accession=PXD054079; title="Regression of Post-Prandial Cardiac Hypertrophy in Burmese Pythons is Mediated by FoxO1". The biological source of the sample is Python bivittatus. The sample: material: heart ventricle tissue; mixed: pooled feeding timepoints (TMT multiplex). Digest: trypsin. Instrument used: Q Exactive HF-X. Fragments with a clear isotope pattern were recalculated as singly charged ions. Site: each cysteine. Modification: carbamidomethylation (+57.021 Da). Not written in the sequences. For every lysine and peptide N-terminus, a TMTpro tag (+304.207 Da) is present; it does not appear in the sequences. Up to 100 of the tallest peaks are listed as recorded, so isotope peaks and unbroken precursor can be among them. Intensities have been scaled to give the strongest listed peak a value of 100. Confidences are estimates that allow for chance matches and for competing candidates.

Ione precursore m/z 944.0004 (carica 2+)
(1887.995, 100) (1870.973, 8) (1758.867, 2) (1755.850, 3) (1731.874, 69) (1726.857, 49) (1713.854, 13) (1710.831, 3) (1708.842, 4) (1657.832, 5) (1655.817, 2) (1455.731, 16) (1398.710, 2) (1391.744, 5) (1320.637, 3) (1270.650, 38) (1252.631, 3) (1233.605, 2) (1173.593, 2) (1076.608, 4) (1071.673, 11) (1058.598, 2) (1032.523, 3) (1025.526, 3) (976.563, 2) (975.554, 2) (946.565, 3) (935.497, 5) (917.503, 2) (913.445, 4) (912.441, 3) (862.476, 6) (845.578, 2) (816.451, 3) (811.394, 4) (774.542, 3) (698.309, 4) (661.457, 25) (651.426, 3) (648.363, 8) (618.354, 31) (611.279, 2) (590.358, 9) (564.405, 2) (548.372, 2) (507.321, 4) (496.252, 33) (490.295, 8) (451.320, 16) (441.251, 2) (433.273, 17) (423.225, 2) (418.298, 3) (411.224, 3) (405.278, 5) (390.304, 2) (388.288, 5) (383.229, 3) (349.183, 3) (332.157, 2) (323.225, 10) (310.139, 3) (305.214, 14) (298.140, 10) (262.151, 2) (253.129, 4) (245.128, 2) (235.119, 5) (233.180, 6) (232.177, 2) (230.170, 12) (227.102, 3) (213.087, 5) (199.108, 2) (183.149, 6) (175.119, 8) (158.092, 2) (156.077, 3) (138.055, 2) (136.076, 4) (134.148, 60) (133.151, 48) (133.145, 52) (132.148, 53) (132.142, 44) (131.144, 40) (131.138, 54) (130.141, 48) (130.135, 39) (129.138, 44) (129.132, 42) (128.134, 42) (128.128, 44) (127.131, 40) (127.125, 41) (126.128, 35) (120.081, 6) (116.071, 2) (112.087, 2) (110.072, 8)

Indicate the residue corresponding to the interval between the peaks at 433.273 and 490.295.
Measured gap 57.022 versus residue mass 57.021: a match to glycine (G).

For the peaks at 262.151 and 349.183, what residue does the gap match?
Taking the difference yields 87.032, in agreement with serine (S), residue mass 87.032.

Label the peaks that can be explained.
y1 (175.119), y2 (262.151), y3 (349.183), y4 (496.252), y5 (611.279), y6 (698.309), y7 (811.394), y8 (912.441), y9 (1025.526), b1 (433.273), b2 (490.295), b3 (618.354), b5 (862.476), b6 (975.554), b7 (1076.608), b10 (1391.744), y1-NH3 (158.092), y3-NH3 (332.157), y11-NH3 (1252.631), b7-H2O (1058.598), a1 (405.278), a3 (590.358), imm. R-NH3 (112.087), imm. F (120.081), tag ion (305.214), tag reporter (126.128), tag reporter (127.125), tag reporter (127.131), tag reporter (128.128), tag reporter (128.134), tag reporter (129.132), tag reporter (129.138), tag reporter (130.135), tag reporter (130.141), tag reporter (131.138), tag reporter (131.144), tag reporter (132.142), tag reporter (132.148), tag reporter (133.145), tag reporter (133.151), tag reporter (134.148), b6 iso1 (976.563)

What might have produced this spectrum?
QGQPFLTLSDFSSR
Certainty: 99%

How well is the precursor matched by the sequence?
Calc. m/z 944.0002, error +0.2 ppm.

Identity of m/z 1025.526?
That peak, m/z 1025.526, is y9: the last 9 residues (LTLSDFSSR), charge 1+.